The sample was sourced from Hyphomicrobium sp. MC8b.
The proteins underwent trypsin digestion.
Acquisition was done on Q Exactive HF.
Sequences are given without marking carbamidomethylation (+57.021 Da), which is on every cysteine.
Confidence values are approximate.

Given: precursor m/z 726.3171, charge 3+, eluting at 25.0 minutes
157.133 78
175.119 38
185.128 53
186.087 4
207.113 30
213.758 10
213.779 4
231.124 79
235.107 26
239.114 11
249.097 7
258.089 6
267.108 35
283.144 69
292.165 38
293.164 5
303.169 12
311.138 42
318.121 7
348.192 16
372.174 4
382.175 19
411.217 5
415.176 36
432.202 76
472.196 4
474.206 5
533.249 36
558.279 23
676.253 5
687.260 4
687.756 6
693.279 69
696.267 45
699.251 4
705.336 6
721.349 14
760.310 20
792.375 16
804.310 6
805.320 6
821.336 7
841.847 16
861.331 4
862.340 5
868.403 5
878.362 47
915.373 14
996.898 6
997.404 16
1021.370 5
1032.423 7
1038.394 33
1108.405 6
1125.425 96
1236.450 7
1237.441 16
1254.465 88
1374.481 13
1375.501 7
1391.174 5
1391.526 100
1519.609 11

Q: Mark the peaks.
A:
y11 1391.526
y9 1125.425
y10 1254.465
a2 157.133
y3 432.202
int(YF-CO) 283.144
y5 693.279
b2 185.128
y7 878.362
y11^2 696.267
int(YF) 311.138
y1 175.119
int(YK) 292.165
y4 533.249
y3-NH3 415.176
int(HE) 267.108
y8 1038.394
int(AY-CO) 207.113
int(AY) 235.107
y12^2 760.310
int(AYF) 382.175
b3 348.192
y13^2 841.847
y10-NH3 1237.441
y14^2 915.373
y11-NH3 1374.481
int(HE-CO) 239.114
y12 1519.609
y2-NH3 318.121
y6 821.336
y16^2 1032.423
int(HE-H2O) 249.097
y10-H2O 1236.450
y15^2 996.898
y9-NH3 1108.405
int(PC) 258.089
y6-NH3+i 805.320
y6-NH3 804.310
y11-NH3^2 687.756
int(YFY) 474.206
y5-NH3 676.253
y8-NH3 1021.370
int(GQ) 186.087
y7-NH3 861.331
y11-H2O^2 687.260

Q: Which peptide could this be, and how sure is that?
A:
  IAYFYKHESCGQCTPCR (99%)

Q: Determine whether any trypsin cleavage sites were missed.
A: 1, C-terminal to K6.